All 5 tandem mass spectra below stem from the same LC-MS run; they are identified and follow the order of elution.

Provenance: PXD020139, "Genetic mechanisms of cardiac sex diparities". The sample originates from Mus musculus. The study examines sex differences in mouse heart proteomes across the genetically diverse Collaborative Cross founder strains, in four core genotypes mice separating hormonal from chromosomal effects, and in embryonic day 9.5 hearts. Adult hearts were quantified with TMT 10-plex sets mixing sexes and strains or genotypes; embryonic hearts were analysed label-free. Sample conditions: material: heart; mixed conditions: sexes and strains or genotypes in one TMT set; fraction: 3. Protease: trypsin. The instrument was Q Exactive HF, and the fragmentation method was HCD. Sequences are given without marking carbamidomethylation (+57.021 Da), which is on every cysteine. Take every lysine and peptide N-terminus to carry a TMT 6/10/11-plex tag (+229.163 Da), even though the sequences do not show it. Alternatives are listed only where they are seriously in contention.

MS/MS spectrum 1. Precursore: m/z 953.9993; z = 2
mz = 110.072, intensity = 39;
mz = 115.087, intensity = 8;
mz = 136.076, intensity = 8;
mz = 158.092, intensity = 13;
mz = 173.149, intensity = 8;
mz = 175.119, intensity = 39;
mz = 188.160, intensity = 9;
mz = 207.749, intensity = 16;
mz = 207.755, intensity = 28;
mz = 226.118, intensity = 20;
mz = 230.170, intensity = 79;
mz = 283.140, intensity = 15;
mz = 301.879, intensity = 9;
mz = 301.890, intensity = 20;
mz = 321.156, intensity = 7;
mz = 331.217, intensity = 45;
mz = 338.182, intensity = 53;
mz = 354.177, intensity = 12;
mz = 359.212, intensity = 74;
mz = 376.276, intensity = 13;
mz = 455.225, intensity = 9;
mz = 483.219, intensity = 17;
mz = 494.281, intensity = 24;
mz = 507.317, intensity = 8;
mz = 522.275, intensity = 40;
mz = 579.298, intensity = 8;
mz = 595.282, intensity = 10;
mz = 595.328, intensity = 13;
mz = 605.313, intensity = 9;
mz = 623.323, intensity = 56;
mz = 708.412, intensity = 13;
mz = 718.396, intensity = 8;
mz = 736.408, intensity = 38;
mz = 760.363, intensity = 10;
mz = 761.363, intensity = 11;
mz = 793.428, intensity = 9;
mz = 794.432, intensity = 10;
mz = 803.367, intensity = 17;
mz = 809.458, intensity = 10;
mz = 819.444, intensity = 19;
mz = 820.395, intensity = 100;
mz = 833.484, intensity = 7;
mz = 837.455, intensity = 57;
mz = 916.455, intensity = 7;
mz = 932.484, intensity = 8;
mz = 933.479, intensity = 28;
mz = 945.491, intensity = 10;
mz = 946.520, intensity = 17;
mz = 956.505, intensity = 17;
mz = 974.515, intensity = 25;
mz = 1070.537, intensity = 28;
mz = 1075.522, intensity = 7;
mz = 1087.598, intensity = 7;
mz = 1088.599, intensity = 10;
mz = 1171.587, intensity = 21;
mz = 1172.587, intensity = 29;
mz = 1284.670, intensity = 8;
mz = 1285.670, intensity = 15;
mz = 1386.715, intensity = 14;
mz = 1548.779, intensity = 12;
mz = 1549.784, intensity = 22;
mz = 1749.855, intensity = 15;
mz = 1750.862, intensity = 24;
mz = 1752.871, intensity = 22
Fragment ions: 110.07 (imm(H)), 136.08 (imm(Y)), 158.09 (y1-NH3), 175.12 (y1), 226.12 (internal PQ), 230.17 (cleaved tag), 283.14 (internal PQG), 321.16 (y2-NH3), 331.22 (a1), 338.18 (y2), 354.18 (internal PQGA), 359.21 (b1), 483.22 (internal PQGAE), 494.28 (a2), 522.28 (b2), 595.28 (y5), 595.33 (a3), 605.31 (b3-H2O), 623.32 (b3), 708.41 (a4), 718.40 (b4-H2O), 736.41 (b4), 803.37 (y7-NH3), 809.46 (a5), 819.44 (b5-H2O), 820.40 (y7), 837.46 (b5), 916.46 (y8-NH3), 933.48 (y8), 945.49 (prec-NH3++), 946.52 (a6), 956.51 (b6-H2O), 974.52 (b6), 1070.54 (y9), 1087.60 (b7), 1171.59 (y10), 1172.59 (y10 13C), 1284.67 (y11), 1548.78 (y13), 1549.78 (y13 13C)
Sequences that fit: {"EYTLTHLPQGAEYR": "almost certain"}
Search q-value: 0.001 | Stretches of unproven order: P8-Q9, G10-E12

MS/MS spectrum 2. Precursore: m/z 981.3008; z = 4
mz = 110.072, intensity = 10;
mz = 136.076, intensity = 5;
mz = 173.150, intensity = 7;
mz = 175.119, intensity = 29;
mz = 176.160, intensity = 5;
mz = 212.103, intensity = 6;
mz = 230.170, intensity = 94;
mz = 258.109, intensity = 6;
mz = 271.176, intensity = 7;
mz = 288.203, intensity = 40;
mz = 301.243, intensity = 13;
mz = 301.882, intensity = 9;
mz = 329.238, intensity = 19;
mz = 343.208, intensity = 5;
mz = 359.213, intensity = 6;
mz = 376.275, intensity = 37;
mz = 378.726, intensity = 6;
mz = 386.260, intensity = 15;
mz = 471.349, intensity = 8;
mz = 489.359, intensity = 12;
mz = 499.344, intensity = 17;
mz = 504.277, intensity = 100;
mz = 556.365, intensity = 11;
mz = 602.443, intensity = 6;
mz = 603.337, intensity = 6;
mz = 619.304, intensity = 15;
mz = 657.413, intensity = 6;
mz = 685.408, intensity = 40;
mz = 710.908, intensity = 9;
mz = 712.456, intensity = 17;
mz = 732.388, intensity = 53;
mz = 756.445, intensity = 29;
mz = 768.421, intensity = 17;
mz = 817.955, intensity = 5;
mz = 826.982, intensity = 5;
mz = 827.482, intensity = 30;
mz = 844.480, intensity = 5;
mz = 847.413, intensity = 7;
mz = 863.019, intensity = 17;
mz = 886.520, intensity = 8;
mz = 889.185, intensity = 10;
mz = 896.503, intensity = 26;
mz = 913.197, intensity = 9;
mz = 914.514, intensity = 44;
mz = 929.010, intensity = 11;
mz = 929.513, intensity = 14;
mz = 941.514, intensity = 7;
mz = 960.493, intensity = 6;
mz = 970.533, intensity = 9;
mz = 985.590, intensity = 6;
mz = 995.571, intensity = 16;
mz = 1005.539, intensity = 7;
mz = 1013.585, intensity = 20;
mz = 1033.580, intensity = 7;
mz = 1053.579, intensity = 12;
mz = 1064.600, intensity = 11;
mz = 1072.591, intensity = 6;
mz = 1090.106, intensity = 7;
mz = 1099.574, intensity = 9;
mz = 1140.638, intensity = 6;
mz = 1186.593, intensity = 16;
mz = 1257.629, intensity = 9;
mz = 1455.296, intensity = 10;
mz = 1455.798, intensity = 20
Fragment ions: 175.12 (y1), 230.17 (cleaved tag), 258.11 (internal GEA), 271.18 (y2-NH3), 288.20 (y2), 301.24 (a1), 329.24 (b1), 386.26 (b2), 471.35 (a3), 499.34 (b3), 504.28 (y4), 556.37 (b4), 619.30 (y5), 657.41 (a5), 685.41 (b5), 712.46 (internal PGTVK), 732.39 (y6), 756.45 (b6), 827.48 (b7), 847.41 (y7), 863.02 (b14++), 886.52 (a8), 889.19 (b20+++), 896.50 (b8-H2O), 914.51 (b8), 929.01 (y14++), 929.51 (y14++ 13C), 941.51 (internal PEDKLE), 960.49 (y8), 970.53 (y22+++), 985.59 (a9), 995.57 (b9-H2O), 1013.59 (b9), 1033.58 (b17++), 1099.57 (y17++), 1186.59 (y10), 1257.63 (y11), 1455.30 (y22++), 1455.80 (y22++ 13C)
Sequences that fit: {"VGLGEAASVPGTVKPEDKLEAPELDLDSELR": "almost certain"}
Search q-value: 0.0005 | Stretches of unproven order: P10-K14, P15-D17, K18-E20, P22-E23, S28-E29

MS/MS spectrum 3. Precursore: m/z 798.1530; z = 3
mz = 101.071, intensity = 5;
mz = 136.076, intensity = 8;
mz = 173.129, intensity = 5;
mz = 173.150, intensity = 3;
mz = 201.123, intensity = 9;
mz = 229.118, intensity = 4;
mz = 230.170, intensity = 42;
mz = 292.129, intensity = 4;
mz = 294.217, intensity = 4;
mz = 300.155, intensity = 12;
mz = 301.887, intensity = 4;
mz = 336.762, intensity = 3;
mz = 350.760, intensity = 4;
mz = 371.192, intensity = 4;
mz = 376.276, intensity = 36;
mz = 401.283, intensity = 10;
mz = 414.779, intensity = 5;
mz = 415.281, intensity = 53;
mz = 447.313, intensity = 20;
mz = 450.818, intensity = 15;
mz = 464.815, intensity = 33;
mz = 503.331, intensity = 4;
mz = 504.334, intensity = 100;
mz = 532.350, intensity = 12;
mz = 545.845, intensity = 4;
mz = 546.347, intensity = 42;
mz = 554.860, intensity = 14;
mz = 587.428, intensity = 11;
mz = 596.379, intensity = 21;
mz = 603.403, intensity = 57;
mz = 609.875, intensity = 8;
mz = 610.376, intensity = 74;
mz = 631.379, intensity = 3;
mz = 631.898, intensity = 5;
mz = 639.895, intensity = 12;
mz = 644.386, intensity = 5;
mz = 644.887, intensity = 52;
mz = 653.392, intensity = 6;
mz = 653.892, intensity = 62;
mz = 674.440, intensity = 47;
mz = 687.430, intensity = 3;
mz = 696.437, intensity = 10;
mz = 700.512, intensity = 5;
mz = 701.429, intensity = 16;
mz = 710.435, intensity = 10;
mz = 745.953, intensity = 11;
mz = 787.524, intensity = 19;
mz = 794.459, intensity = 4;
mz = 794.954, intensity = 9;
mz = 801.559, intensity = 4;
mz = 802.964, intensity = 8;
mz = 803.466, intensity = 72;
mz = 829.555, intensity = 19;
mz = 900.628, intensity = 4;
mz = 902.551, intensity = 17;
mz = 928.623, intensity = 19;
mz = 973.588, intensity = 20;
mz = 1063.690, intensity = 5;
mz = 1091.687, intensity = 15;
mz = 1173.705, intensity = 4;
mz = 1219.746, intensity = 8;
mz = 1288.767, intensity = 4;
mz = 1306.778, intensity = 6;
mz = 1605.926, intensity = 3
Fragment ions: 101.07 (imm(Q)), 136.08 (imm(Y)), 173.13 (internal SI-CO), 201.12 (internal SI), 229.12 (internal EV), 230.17 (cleaved tag), 292.13 (internal YQ), 294.22 (b1++), 300.16 (internal IAD), 350.76 (b2++), 371.19 (internal ADLA), 376.28 (y1), 415.28 (b3++), 447.31 (y2), 464.82 (b4++), 504.33 (y3), 546.35 (b5++), 587.43 (b1), 603.40 (y4), 610.38 (b6++), 644.89 (b7-H2O++), 653.89 (b7++), 674.44 (y5), 700.51 (b2), 701.43 (b8-H2O++), 710.44 (b8++), 745.95 (b9++), 787.52 (y6), 794.46 (b10-H2O++), 794.95 (b10-NH3++), 801.56 (a3), 803.47 (b10++), 829.56 (b3), 900.63 (a4), 902.55 (y7), 928.62 (b4), 973.59 (y8), 1063.69 (a5), 1091.69 (b5), 1173.71 (y10), 1219.75 (b6), 1288.77 (b7-H2O), 1306.78 (b7), 1605.93 (b10)
Sequences that fit: {"KLEVYQSIADLAVGAK": "almost certain"}
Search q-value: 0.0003 | Stretches of unproven order: none

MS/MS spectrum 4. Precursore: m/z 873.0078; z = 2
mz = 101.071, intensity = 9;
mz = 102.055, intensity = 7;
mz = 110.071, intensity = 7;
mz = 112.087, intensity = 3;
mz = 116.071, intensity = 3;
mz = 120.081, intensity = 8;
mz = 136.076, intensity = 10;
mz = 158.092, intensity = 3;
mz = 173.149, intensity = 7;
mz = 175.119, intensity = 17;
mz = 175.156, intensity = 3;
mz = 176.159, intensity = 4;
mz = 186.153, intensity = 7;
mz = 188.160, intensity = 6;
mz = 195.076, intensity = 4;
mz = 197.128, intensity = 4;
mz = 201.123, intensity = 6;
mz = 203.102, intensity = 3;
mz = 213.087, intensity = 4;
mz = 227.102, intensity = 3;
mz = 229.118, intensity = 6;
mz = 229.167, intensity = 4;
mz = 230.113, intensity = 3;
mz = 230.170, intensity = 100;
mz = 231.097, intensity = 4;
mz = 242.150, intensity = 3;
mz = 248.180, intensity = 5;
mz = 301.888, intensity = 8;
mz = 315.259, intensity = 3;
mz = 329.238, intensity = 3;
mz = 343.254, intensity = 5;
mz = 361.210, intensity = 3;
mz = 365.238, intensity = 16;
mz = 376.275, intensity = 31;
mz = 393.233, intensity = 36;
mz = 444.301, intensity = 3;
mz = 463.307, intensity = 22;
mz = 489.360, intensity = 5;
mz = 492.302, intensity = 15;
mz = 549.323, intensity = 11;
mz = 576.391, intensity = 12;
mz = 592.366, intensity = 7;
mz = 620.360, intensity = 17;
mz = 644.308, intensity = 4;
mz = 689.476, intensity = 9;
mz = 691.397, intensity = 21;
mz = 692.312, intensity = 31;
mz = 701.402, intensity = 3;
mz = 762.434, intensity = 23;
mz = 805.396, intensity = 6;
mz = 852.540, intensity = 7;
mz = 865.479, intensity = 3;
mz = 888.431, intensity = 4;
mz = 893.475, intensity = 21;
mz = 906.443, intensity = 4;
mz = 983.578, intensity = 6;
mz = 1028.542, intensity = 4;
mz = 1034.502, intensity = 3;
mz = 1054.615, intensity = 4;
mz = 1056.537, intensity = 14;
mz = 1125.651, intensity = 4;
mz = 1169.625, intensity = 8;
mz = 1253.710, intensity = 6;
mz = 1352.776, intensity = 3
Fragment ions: 136.08 (imm(Y)), 201.12 (internal IS), 230.17 (cleaved tag), 365.24 (a1), 376.28 (y1), 393.23 (b1), 463.31 (y2), 492.30 (b2), 549.32 (b3), 576.39 (y3), 592.37 (a4), 620.36 (b4), 689.48 (y4), 691.40 (b5), 762.43 (b6), 852.54 (y5), 865.48 (a7), 893.48 (b7), 983.58 (y6), 1028.54 (a8), 1054.62 (y7), 1056.54 (b8), 1125.65 (y8), 1169.63 (b9), 1253.71 (y10), 1352.78 (y11)
Sequences that fit: {"YVGAAAMYLISK": "almost certain"}
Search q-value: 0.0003 | Stretches of unproven order: none

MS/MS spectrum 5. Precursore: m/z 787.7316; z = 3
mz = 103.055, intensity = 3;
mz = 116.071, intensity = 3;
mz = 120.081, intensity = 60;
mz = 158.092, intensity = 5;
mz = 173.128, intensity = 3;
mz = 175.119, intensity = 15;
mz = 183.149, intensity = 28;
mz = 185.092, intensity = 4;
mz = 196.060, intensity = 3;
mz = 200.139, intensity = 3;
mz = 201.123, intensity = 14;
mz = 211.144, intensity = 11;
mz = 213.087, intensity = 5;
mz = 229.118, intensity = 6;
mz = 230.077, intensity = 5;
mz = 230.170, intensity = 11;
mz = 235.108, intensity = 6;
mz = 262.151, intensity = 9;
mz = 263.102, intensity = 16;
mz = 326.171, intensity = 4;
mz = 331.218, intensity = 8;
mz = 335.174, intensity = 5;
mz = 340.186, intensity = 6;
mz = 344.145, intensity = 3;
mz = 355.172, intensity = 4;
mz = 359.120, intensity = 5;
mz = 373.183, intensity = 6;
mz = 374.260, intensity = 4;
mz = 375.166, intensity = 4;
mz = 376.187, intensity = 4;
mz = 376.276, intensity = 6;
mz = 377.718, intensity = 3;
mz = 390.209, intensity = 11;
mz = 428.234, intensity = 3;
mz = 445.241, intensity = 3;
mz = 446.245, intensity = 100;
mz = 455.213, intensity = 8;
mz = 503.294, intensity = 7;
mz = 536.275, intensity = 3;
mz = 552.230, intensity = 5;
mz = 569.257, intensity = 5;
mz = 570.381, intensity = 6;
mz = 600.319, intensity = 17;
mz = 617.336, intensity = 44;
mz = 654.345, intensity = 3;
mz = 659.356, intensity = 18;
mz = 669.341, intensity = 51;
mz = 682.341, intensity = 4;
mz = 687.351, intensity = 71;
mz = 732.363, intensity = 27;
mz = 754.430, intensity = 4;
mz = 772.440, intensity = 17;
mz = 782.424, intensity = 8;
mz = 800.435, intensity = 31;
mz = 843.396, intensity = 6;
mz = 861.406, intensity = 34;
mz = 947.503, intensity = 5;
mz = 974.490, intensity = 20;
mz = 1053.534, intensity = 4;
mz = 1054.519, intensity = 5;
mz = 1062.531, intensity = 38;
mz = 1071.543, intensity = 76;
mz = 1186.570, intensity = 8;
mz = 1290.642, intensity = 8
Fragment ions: 120.08 (imm(F)), 158.09 (y1-NH3), 173.13 (internal SI-CO), 175.12 (y1), 183.15 (internal PL-CO), 185.09 (internal DP-CO), 201.12 (internal SI), 211.14 (internal PL), 213.09 (internal DP), 229.12 (internal DI), 230.08 (internal DN), 230.17 (cleaved tag), 235.11 (internal FD-CO), 262.15 (y2), 263.10 (internal FD), 326.17 (internal IDP), 331.22 (b1), 340.19 (internal PLE), 344.15 (internal DID), 359.12 (internal EDN), 373.18 (y3-NH3), 376.19 (internal IFD), 390.21 (y3), 428.23 (b2-H2O), 446.25 (b2), 455.21 (internal DPLE), 503.29 (y4), 536.28 (y9++), 569.26 (internal PLEDN), 600.32 (b4), 617.34 (y5), 659.36 (a5), 669.34 (b5-H2O), 682.34 (internal PLEDNI), 687.35 (b5), 732.36 (y6), 772.44 (a6), 782.42 (b6-H2O), 800.44 (b6), 843.40 (y7-H2O), 861.41 (y7), 947.50 (b7), 974.49 (y8), 1053.53 (y9-H2O), 1054.52 (y9-NH3), 1062.53 (b8), 1071.54 (y9), 1186.57 (y10), 1290.64 (b10)
Sequences that fit: {"TDPGSIFDIDPLEDNIQSR": "almost certain"}
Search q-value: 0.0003 | Stretches of unproven order: P3-G4